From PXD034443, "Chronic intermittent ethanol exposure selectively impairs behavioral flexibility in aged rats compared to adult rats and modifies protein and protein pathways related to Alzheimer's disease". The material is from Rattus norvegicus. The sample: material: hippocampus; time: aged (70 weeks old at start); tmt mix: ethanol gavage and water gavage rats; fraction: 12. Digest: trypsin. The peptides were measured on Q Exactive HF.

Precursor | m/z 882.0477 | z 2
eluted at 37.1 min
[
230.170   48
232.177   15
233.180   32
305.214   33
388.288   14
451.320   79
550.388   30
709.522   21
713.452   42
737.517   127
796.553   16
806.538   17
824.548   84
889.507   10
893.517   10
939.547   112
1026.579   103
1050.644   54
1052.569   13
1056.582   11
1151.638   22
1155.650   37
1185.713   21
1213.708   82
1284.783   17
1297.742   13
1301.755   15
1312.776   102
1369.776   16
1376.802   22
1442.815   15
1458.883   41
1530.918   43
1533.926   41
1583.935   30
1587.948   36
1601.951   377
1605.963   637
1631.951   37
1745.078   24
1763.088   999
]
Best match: [+304.2071]-K[+304.2071]SPEYVK[+304.2071] (99%)
Precursor error: -0.1 ppm | Intensity explained: 55% | Bond coverage: 5 of 6 | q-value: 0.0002 | Measured neutral mass: 1762.081 Da | Order not fixed by the main ion series: P3-E4
Ions assigned: 451.320 y1 +K[+304.2071], 550.388 y2 +V, 713.452 y3 +Y, 939.547 y5 +PE, 1026.579 y6 +S, 737.517 b1 +[+304.2071]-K[+304.2071], 824.548 b2 +S, 1050.644 b4 +PE, 1213.708 b5 +Y, 1312.776 b6 +V, 806.538 b2-H2O, 709.522 a1, 796.553 a2, 1185.713 a5, 1284.783 a6, 1763.088 prec, 305.214 cleaved tag